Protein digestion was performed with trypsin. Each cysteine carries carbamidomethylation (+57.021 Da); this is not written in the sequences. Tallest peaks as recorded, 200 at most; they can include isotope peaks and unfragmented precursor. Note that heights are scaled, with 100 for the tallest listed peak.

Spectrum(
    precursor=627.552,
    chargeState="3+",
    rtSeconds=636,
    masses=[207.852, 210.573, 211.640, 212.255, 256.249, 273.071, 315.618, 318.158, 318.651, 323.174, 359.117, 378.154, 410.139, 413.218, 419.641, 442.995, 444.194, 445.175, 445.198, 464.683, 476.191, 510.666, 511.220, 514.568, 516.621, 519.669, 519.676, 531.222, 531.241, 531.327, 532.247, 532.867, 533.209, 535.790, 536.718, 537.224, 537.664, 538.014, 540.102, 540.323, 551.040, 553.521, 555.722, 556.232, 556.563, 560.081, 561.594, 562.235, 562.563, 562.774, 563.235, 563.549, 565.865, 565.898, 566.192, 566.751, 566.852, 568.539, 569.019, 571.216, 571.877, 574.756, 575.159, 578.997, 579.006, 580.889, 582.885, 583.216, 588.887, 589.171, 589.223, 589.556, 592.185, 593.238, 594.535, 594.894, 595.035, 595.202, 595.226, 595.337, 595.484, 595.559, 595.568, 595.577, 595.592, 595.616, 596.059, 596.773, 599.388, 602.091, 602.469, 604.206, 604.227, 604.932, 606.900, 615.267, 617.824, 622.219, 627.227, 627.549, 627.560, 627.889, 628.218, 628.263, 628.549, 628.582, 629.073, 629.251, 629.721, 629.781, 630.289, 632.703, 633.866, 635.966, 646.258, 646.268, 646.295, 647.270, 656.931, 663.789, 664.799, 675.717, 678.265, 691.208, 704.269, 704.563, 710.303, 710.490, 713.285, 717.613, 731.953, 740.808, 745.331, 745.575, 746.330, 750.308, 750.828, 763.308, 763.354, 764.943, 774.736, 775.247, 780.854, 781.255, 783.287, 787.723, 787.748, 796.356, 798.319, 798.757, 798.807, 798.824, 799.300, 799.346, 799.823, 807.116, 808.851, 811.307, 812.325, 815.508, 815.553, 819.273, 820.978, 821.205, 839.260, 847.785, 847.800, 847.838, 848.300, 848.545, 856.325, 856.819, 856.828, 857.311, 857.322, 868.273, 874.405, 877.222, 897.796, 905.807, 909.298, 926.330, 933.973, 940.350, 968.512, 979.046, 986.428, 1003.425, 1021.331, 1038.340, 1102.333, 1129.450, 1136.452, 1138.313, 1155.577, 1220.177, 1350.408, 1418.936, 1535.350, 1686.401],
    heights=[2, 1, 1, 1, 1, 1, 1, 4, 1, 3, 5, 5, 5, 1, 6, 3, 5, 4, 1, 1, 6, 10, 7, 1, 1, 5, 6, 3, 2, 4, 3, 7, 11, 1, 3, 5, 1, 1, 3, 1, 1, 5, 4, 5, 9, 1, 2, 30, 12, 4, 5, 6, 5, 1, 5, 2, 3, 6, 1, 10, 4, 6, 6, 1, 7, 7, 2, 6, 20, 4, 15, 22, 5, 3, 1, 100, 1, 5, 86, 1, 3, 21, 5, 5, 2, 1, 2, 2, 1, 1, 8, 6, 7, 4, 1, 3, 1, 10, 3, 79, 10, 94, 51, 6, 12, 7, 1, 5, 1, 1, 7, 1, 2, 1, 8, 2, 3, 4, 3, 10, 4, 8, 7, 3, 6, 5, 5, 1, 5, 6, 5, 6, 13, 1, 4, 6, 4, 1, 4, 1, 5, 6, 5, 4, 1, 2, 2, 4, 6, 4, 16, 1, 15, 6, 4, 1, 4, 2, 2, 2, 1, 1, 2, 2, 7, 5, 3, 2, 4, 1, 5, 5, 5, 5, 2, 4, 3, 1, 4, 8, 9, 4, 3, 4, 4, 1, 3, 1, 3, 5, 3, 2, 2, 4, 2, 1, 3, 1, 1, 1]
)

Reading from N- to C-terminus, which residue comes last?
K (lysine).

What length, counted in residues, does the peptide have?
Residues: 16.

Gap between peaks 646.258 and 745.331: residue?
Taking the difference yields 99.073, in agreement with valine (V), residue mass 99.068.

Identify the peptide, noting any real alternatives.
{"ADGDS[Phospho]KGS[Phospho]EEVDSHCK": 0.99}

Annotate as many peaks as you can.
594.894 -> prec-H3PO4+++, 627.889 -> prec+++ isotope, 595.226 -> prec-H3PO4+++ isotope, 627.549 -> prec+++, 628.218 -> prec+++ 2nd isotope, 595.559 -> prec-H3PO4+++ 2nd isotope, 798.807 -> y14-H3PO4++, 745.331 -> y6+, 628.549 -> prec+++ 3rd isotope, 909.298 -> b9-H3PO4+, 646.258 -> y5+, 678.265 -> y11++, 519.676 -> b10-H3PO4++, 1038.340 -> b10-H3PO4+, 856.325 -> y15-H3PO4++, 847.785 -> y14++, 444.194 -> y3+, 359.117 -> b4+, 856.828 -> y15-H3PO4++ isotope, 556.232 -> b6-H3PO4+, 856.819 -> y15-H3PO4++ isotope, 746.330 -> y6+ isotope, 536.718 -> y9-H3PO4++, 1350.408 -> b12+, 1129.450 -> y10-H3PO4+, 787.748 -> b14++, 857.322 -> y15-H3PO4++ 2nd isotope, 445.198 -> y3+ isotope, 819.273 -> y13++

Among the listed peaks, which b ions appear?
b4, b12 and b14.